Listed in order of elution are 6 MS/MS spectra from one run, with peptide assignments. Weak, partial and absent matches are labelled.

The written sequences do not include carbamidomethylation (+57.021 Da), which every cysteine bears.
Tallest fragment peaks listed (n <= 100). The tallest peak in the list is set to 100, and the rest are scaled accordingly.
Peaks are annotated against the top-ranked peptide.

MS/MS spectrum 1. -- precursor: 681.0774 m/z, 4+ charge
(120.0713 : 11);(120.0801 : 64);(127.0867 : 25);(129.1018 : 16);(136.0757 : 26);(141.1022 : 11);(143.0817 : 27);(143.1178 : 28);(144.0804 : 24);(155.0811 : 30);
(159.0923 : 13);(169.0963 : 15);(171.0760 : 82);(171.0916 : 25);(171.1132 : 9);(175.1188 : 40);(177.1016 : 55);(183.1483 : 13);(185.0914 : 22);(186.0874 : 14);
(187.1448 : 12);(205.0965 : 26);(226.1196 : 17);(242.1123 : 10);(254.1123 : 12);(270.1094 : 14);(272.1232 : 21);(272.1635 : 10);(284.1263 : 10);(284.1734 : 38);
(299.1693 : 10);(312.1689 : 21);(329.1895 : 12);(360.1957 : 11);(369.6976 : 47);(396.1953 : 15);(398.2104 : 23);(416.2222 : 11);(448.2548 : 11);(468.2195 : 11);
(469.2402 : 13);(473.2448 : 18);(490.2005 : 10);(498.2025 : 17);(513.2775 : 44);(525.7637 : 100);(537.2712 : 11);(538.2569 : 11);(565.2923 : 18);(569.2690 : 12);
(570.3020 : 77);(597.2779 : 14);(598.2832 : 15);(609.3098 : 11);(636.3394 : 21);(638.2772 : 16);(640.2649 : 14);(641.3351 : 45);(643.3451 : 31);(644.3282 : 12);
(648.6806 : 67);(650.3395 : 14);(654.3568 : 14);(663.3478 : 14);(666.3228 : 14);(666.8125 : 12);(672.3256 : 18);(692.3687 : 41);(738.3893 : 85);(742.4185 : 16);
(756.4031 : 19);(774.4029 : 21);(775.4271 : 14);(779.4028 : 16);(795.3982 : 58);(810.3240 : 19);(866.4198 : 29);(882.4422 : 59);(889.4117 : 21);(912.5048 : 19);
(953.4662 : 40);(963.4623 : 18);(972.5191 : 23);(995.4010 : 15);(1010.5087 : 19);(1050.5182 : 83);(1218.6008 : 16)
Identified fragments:
* 175.12 = y1 +R
* 329.19 = y3 +GP
* 416.22 = y4 +S
* 513.28 = y5 +P
* 570.30 = y6 +G
* 641.34 = y7 +A
* 738.39 = y8 +P
* 369.70 = y8(2+)
* 795.40 = y9 +G
* 398.21 = y9(2+)
* 882.44 = y10 +S
* 953.47 = y11 +A
* 1010.51 = y12 +G
* 889.41 = y20(2+)
* 205.10 = b2 +GF
* 774.40 = b8
* 312.17 = y3-17
* 756.40 = b8-18
* 177.10 = a2
* 226.12 = int(GPA)
* 242.11 = int(SGP)
* 284.13 = int(P(ox)GP(ox))
* 299.17 = int(GLQ)
* 120.08 = immonium F
Top hit: GFTGLQGLP(ox)GPP(ox)GP(ox)SGDQGASGPAGPSGPR
Posterior probability: 20%
Alternative assignments: GFTGLQGLP(ox)GP(ox)P(ox)GPSGDQGASGPAGPSGPR (prob. 20%)

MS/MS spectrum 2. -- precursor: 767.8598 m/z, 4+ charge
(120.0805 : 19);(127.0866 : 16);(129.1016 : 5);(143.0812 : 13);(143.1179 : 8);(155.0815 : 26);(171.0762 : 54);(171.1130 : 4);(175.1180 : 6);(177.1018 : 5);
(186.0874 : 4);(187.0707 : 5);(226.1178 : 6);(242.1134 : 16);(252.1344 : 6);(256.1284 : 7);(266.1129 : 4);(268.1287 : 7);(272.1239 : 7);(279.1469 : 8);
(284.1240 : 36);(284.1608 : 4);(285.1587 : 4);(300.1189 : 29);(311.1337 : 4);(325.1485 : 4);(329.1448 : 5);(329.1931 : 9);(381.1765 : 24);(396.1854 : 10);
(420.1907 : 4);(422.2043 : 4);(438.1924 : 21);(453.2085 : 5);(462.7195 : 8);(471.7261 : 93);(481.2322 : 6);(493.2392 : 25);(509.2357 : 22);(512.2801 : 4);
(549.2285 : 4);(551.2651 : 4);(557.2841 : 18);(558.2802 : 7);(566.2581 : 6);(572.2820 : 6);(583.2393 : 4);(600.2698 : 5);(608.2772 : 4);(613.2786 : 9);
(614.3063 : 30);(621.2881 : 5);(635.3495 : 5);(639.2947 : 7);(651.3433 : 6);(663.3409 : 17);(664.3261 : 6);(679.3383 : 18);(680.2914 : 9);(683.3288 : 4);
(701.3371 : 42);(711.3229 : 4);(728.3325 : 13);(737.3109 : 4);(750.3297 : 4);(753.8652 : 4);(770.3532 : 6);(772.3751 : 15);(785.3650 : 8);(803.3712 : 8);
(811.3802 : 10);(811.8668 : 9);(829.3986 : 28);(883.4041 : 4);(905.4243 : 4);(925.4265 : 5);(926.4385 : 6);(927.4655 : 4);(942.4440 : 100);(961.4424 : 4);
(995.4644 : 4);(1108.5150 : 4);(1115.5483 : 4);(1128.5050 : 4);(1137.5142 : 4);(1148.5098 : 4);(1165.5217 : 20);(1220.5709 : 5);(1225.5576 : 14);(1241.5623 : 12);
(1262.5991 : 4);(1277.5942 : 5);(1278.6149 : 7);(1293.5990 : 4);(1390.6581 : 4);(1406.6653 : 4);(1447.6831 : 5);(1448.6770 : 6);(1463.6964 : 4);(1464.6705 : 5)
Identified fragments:
* 175.12 = y1 +R
* 329.19 = y3 +GP
* 557.28 = y5 +PM
* 279.15 = y5(2+)
* 614.31 = y6 +G
* 701.34 = y7 +S
* 772.38 = y8 +A
* 829.40 = y9 +G
* 942.44 = y10 +P(ox)
* 471.73 = y10(2+)
* 1128.51 = y12 +GE
* 1225.56 = y13 +P
* 613.28 = y13(2+)
* 803.37 = y17(2+)
* 171.11 = b2 +GL
* 284.16 = b3 +P(ox)
* 679.34 = b8
* 1278.61 = b14
* 1406.67 = b15 +Q
* 1463.70 = b16 +G
* 683.33 = y7-18
* 811.38 = y9-18
* 925.43 = y10-17
* 462.72 = y10-18(2+)
* 143.12 = a2
* 651.34 = a8
* 127.09 = int(PG-28)
* 143.08 = int(P(ox)G-28)
* 155.08 = int(PG)
* 171.08 = int(P(ox)G)
* 186.09 = int(QG)
* 187.07 = int(GE)
* 226.12 = int(PQ)
* 242.11 = int(GAP(ox))
* 252.13 = int(GPP)
* 268.13 = int(GP(ox)P)
* 284.12 = int(P(ox)GP(ox))
* 300.12 = int(GEP(ox))
* 325.15 = int(GP(ox)PG)
* 329.14 = int(P(ox)GAS)
* 381.18 = int(P(ox)GP(ox)P)
* 396.19 = int(P(ox)GPQ)
* 453.21 = int(P(ox)GPQG)
* 493.24 = int(PGAP(ox)GP)
* 509.24 = int(P(ox)GP(ox)PGA)
* 120.08 = immonium F
Top hit: GLP(ox)GP(ox)PGAP(ox)GPQGFQGPPGEPGEP(ox)GASGPMGPR
Posterior probability: 25%
Alternative assignments: GLP(ox)GP(ox)PGAPGPQGFQGPP(ox)GEPGEP(ox)GASGPMGPR (prob. 15%); GLP(ox)GPP(ox)GAPGPQGFQGP(ox)PGEPGEP(ox)GASGPMGPR (prob. 15%); GLP(ox)GPPGAP(ox)GPQGFQGP(ox)PGEPGEP(ox)GASGPMGPR (prob. 10%)

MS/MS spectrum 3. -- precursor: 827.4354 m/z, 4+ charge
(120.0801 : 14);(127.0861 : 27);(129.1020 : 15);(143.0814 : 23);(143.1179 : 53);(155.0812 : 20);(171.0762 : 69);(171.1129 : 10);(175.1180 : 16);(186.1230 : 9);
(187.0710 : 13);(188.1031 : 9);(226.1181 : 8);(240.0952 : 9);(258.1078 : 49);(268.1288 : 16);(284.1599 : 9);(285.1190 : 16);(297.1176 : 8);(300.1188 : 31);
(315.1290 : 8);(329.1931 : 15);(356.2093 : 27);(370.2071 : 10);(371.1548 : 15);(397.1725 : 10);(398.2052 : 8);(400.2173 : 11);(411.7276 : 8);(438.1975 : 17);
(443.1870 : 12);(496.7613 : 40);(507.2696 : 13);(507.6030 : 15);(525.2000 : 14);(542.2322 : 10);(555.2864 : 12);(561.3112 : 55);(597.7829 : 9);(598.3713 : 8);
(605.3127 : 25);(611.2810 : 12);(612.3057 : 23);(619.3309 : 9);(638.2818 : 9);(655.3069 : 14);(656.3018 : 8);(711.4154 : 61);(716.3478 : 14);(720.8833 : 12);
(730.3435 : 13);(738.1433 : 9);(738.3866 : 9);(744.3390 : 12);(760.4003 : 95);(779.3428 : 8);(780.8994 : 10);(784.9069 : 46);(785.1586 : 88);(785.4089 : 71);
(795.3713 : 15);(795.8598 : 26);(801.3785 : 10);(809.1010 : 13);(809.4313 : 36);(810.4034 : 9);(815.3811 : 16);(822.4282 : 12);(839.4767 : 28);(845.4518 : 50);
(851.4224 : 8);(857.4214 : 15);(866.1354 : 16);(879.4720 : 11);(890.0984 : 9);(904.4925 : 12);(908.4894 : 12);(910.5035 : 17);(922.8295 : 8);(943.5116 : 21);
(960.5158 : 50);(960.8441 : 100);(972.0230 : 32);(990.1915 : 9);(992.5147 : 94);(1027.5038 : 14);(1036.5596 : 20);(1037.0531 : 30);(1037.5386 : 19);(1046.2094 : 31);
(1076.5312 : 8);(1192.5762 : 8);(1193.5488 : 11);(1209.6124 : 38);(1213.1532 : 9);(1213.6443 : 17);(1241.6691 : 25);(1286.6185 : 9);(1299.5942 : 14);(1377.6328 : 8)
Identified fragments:
* 175.12 = y1 +R
* 908.49 = y10
* 561.31 = y12(2+) +GR
* 760.40 = y16(2+)
* 507.27 = y16(3+)
* 845.45 = y18(2+) +GL
* 943.51 = y20(2+) +PV
* 972.02 = y21(2+) +G
* 1036.56 = y22(2+) +E
* 1213.15 = y26(2+)
* 809.10 = y26(3+)
* 1241.67 = y27(2+) +G
* 922.83 = y30(3+) +GNI
* 960.52 = y31(3+) +P(ox)
* 1046.21 = y34(3+) +P(ox)GS
* 784.91 = y34(4+)
* 171.11 = b2 +GL
* 284.16 = b3 +P(ox)
* 143.12 = a2
* 226.12 = int(GPA)
* 240.10 = int(P(ox)GS-18)
* 258.11 = int(P(ox)GS)
* 268.13 = int(P(ox)GP)
* 285.12 = int(P(ox)GN)
* 315.13 = int(GSP(ox)G)
* 371.15 = int(P(ox)GSP(ox))
* 398.21 = int(P(ox)GNI)
* 612.31 = int(P(ox)GIDGR)
* 507.60 = y16(3+) isotope
* 785.16 = y34(4+) isotope
* 785.41 = y34(4+) 2nd isotope
* 809.43 = y26(3+) isotope
* 960.84 = y31(3+) isotope
* 1037.05 = y22(2+) isotope
* 1213.64 = y26(2+) isotope
Top hit: GLP(ox)GSP(ox)GNIGPAGKEGPVGLP(ox)GIDGRP(ox)GPIGPAGAR
Posterior probability: 35%

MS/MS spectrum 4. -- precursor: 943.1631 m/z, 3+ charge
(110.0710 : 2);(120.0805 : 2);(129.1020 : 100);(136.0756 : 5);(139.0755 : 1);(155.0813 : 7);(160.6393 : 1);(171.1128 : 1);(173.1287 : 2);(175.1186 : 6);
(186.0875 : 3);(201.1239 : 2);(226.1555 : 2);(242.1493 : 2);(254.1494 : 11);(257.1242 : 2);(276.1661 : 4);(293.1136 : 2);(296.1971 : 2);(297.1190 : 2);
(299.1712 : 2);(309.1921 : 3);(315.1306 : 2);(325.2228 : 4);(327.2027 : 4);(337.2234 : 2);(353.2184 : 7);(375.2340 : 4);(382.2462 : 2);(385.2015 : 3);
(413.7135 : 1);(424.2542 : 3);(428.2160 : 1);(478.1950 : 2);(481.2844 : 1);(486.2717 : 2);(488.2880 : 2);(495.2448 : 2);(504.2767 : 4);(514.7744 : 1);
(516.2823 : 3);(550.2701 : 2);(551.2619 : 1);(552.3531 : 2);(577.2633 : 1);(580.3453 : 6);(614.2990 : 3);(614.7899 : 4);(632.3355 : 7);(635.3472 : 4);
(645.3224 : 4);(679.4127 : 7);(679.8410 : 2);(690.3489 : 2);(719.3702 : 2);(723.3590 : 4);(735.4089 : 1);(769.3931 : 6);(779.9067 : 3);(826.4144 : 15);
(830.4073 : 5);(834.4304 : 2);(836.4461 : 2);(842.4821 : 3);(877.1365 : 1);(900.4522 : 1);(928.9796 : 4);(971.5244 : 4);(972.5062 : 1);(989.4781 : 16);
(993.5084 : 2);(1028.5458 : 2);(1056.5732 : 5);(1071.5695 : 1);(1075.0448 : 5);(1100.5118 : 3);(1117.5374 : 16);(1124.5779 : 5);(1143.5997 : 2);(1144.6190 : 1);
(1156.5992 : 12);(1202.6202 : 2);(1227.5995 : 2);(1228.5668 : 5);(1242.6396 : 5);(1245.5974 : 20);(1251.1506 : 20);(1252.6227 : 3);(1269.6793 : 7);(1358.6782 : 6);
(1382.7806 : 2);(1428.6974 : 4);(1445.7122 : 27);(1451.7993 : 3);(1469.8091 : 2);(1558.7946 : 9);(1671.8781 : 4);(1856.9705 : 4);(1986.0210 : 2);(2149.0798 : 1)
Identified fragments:
* 175.12 = y1 +R
* 276.17 = y2 +T
* 375.23 = y3 +V
* 504.28 = y4 +E
* 632.34 = y5 +Q
* 769.39 = y6 +H
* 385.20 = y6(2+)
* 826.41 = y7 +G
* 413.71 = y7(2+)
* 989.48 = y8 +Y
* 495.24 = y8(2+)
* 1117.54 = y9 +Q
* 1245.60 = y10 +Q
* 1358.68 = y11 +I
* 679.84 = y11(2+)
* 1445.71 = y12 +S
* 723.36 = y12(2+)
* 1558.79 = y13 +I
* 779.91 = y13(2+)
* 1671.88 = y14 +L
* 836.45 = y14(2+)
* 1856.97 = y16 +GQ
* 928.98 = y16(2+)
* 1986.02 = y17 +E
* 993.51 = y17(2+)
* 2149.08 = y18 +Y
* 1075.04 = y18(2+)
* 1124.58 = y19(2+) +V
* 1202.62 = y21(2+) +GV
* 1251.15 = y22(2+) +P
* 834.43 = y22(3+)
* 327.20 = b3 +(fo)-GLK
* 424.25 = b4 +P
* 481.28 = b5 +G
* 580.35 = b6 +V
* 679.41 = b7 +V
* 842.48 = b8 +Y
* 971.52 = b9 +E
* 486.27 = b9(2+)
* 1028.55 = b10 +G
* 514.77 = b10(2+)
* 1156.60 = b11 +Q
* 1269.68 = b12 +L
* 635.35 = b12(2+)
* 1382.78 = b13 +I
* 1469.81 = b14 +S
* 735.41 = b14(2+)
* 1100.51 = y9-17
* 550.27 = y9-18(2+)
* 1227.60 = y10-18
* 1228.57 = y10-17
* 614.30 = y10-18(2+)
* 614.79 = y10-17(2+)
* 1428.70 = y12-17
* 1242.64 = y22-17(2+)
* 309.19 = b3-18
* 1451.80 = b14-18
* 171.11 = a2
* 552.35 = a6
* 155.08 = int(PG)
* 173.13 = int(IS-28)
* 186.09 = int(GQ)
* 201.12 = int(IS)
* 226.16 = int(KP)
* 242.15 = int(QL)
* 254.15 = int(PGV)
* 257.12 = int(QQ)
* 293.11 = int(YE)
* 297.12 = int(EGQ-18)
* 299.17 = int(GQL)
* 315.13 = int(EGQ)
* 353.22 = int(PGVV)
* 382.25 = int(KPGV)
* 428.22 = int(EGQL)
* 478.20 = int(YEGQ)
* 516.28 = int(PGVVY)
* 645.32 = int(PGVVYE)
* 110.07 = immonium H
* 136.08 = immonium Y
Top hit: (fo)-GLKPGVVYEGQLISIQQYGHQEVTR
Posterior probability: 70%
Alternative assignments: GLK(fo)PGVVYEGQLISIQQYGHQEVTR (prob. 15%)

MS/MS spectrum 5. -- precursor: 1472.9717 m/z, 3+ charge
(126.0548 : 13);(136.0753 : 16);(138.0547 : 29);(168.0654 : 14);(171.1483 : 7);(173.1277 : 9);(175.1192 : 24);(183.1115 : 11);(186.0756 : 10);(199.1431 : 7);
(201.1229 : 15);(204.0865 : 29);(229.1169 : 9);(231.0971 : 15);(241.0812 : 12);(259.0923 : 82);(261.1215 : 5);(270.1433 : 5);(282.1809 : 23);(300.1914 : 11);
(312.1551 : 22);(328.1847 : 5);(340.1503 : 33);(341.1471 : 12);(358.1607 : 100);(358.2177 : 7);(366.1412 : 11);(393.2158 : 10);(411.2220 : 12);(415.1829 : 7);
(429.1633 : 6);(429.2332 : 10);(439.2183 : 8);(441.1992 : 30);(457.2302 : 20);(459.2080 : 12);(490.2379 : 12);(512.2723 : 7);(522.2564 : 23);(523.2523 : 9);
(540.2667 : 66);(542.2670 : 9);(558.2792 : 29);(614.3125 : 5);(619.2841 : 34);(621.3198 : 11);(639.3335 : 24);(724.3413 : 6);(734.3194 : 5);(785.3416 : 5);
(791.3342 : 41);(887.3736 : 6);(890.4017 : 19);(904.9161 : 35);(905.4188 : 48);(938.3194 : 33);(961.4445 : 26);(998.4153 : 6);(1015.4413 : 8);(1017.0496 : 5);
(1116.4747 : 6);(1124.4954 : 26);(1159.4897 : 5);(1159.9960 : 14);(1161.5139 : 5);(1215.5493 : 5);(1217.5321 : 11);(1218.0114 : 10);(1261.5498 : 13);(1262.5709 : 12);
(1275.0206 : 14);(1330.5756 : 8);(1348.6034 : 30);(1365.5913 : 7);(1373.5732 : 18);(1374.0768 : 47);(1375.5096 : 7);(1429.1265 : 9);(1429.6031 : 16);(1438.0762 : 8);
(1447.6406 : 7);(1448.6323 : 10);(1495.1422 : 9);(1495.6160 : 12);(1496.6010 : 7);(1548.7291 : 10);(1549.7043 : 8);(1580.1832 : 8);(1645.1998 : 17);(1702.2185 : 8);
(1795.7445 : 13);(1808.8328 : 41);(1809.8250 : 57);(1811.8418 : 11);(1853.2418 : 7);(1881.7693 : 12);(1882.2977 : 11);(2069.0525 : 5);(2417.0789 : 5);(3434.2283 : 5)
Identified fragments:
* 175.12 = y1 +R
* 490.24 = y3 +WE
* 619.28 = y4 +E
* 734.32 = y5 +D
* 791.33 = y6 +G
* 890.40 = y7 +V
* 961.44 = y8 +A
* 1124.50 = y9 +Y
* 1261.55 = y10 +H
* 1348.60 = y11 +S
* 1447.64 = y12 +V
* 724.34 = y12(2+)
* 1548.73 = y13 +T
* 1808.83 = y15 +PY
* 904.92 = y15(2+)
* 1159.49 = y19(2+)
* 1373.57 = y23(2+)
* 1438.08 = y24(2+) +Q(deam)
* 1495.62 = y25(2+) +N(deam)
* 1645.20 = y28(2+) +EGL
* 1702.22 = y29(2+) +N
* 259.09 = b2 +EE
* 358.16 = b3 +V
* 457.23 = b4 +V
* 558.28 = b5 +T
* 1330.58 = y11-18
* 1429.60 = y24-17(2+)
* 241.08 = b2-18
* 340.15 = b3-18
* 439.22 = b4-18
* 540.27 = b5-18
* 639.33 = b6-18
* 231.10 = a2
* 429.23 = a4
* 171.15 = int(VV-28)
* 173.13 = int(VT-28)
* 183.11 = int(VT-18)
* 199.14 = int(VV)
* 201.12 = int(VT)
* 229.12 = int(EV)
* 261.12 = int(PY)
* 282.18 = int(VVT-18)
* 300.19 = int(VVT)
* 328.18 = int(EVV)
* 415.18 = int(EGLN(deam))
* 429.16 = int(PTDD)
* 136.08 = immonium Y
* 905.42 = y15(2+) isotope
* 1160.00 = y19(2+) isotope
* 1374.08 = y23(2+) isotope
* 1448.63 = y12 isotope
* 1809.83 = y15 isotope
Top hit: EEVVTVGNSVNEGLN(deam)Q(deam)PTDDSCFDPYTVSHYAVGDEWER
Posterior probability: 35%

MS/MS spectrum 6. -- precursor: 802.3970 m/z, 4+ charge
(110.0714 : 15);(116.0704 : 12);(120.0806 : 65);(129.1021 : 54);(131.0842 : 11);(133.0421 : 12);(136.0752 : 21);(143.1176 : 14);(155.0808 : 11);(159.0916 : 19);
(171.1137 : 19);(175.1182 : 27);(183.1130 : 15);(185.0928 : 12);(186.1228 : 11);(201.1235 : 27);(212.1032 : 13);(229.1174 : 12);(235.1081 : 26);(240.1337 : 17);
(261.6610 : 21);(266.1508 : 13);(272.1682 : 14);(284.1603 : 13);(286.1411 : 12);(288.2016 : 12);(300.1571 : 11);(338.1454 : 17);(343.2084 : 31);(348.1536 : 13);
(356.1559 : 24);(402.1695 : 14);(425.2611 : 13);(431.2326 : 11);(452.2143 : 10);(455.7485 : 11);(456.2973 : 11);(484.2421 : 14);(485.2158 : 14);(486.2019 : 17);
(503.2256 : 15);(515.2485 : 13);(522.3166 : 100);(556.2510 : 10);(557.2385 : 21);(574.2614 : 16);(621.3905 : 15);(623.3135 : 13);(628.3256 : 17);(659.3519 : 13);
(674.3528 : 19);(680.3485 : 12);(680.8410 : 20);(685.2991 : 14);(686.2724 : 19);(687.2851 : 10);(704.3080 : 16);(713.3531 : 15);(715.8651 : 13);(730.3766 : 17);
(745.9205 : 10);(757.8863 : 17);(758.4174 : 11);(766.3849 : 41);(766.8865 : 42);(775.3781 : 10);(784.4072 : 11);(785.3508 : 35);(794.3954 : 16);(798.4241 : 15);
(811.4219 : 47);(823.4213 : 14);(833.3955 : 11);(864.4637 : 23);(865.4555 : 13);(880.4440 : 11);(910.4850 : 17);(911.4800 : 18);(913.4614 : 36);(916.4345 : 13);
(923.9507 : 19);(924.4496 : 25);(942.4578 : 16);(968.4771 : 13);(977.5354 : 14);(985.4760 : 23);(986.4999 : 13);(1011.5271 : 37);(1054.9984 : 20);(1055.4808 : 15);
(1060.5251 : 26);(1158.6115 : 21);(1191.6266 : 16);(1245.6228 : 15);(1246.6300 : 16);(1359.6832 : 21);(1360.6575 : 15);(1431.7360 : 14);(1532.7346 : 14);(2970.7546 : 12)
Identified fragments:
* 175.12 = y1 +R
* 272.17 = y2 +P
* 343.21 = y3 +A
* 456.30 = y4 +I
* 674.35 = y5 +W(diox)
* 811.42 = y6 +H
* 910.49 = y7 +V
* 455.75 = y7(2+)
* 1011.53 = y8 +T
* 1158.61 = y9 +F
* 1245.62 = y10 +S
* 623.31 = y10(2+)
* 1359.68 = y11 +N
* 680.35 = y11(2+)
* 715.87 = y12(2+) +A
* 766.38 = y13(2+) +T
* 880.44 = y15(2+) +DI
* 923.95 = y16(2+) +S
* 1055.00 = y18(2+) +DF
* 730.38 = b7
* 985.48 = b10 +PTG
* 1360.66 = b13 +IDF
* 680.84 = b13(2+)
* 924.45 = b18(2+)
* 794.40 = y6-17
* 757.89 = y13-17(2+)
* 240.13 = b2-17
* 120.08 = b2-18(2+)
* 713.35 = b7-17
* 968.48 = b10-17
* 484.24 = b10-18(2+)
* 286.14 = int(GLD)
* 556.25 = int(TVHW(diox))
* 110.07 = immonium H
* 159.09 = immonium W
* 766.89 = y13(2+) isotope
* 1246.63 = y10 isotope
Top hit: QKTGLDSPTGIDFSDITANSFTVHW(diox)IAPR
Posterior probability: 90%
Mods: dioxidation on W25
Monoisotopic mass: 3205.5680 Da
Precursor error: -2.8 ppm
Order not fixed by the main ion series: Q1-S7, P8-G10, D12-F13, D15-I16

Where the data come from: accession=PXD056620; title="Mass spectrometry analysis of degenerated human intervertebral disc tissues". The sample derives from Homo sapiens. FFPE sections lysed in SDS/TEAB, sonicated, S-Trap trypsin digestion, R3 desalting; nanoLC (UltiMate 3000) on Q Exactive HF Orbitrap, DDA, label-free. Experimental condition: material: intervertebral disc; clinical group: degenerative disc disease. The digest was prepared with trypsin. Acquisition details: instrument Q Exactive HF, fragmentation HCD.